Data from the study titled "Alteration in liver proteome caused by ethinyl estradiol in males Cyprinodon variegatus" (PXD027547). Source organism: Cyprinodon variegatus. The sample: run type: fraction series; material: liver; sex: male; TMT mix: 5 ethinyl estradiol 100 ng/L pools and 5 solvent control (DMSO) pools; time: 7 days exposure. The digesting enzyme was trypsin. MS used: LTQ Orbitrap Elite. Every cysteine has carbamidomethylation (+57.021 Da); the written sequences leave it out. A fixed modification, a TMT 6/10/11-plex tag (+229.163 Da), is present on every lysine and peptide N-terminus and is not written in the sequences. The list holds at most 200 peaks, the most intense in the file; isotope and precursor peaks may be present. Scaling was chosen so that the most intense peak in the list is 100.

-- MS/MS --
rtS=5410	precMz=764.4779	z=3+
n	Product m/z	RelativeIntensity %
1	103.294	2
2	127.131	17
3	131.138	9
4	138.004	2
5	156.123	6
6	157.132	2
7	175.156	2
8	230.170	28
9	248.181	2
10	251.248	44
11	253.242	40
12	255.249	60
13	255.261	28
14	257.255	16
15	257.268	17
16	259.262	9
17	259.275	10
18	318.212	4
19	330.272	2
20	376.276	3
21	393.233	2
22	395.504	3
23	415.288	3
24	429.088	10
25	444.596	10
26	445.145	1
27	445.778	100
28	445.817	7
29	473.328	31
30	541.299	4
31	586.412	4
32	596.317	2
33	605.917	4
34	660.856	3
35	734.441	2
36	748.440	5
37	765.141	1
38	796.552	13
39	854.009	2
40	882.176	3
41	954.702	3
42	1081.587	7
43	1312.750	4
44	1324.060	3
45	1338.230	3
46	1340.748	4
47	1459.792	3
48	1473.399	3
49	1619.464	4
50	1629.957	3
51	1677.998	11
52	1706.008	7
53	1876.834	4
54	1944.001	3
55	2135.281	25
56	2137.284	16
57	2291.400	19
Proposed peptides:
1) YKDTDGKPLLPK (prob. 90%)
Error: +2.0 ppm | Bonds covered: 6 of 11 | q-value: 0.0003 | Protein match: 6-phosphogluconate dehydrogenase, decarboxylating (A0A3Q2FZD7) | Location: 242-253 | Protein's organism: Cyprinodon variegatus | Residues whose order the peaks leave open: K2-D5, G6-K7, P8-L9
Marked peaks:
mz,ion
376.276,y1
473.328,y2
586.412,y3
796.552,y5
605.917,y7++
393.233,b1
1081.587,b5
541.299,b5++
748.440,b7++
1706.008,b9
2291.400,parent
230.170,intact tag
127.131,reporter ion
131.138,reporter ion